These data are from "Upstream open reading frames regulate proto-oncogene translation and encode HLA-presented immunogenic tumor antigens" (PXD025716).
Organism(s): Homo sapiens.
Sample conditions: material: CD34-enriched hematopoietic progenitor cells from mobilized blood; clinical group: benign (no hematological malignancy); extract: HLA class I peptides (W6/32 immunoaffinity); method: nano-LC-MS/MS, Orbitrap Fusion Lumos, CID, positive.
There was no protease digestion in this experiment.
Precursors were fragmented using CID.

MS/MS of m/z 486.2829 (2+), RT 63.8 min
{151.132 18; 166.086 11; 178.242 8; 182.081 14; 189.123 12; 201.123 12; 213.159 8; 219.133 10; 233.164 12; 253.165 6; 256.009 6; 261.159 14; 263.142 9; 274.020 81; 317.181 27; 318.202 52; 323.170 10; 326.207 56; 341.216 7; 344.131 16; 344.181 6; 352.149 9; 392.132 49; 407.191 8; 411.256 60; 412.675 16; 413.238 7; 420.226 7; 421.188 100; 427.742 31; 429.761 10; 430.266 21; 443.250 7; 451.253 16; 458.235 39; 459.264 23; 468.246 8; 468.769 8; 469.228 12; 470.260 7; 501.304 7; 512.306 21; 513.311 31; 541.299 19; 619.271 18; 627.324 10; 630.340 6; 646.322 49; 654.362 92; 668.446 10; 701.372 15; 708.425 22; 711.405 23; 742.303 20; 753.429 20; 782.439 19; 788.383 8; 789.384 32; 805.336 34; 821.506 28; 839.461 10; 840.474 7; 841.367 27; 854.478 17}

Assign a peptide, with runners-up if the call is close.
FLPPAQVTV
Match probability: 0.99

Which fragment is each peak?
219.133 y2
318.202 y3
711.405 y7
261.159 b2
654.362 b6
753.429 b7
854.478 b8
201.123 y2-H2O
233.164 a2
Another precursor seems to contribute: VLQEALQGL [z=2] - y2 189.123, b2 213.159, y3 317.181, b3 341.216, y4 430.266, b4 470.260, y5 501.304, b5 541.299, b7 782.439, b8 839.461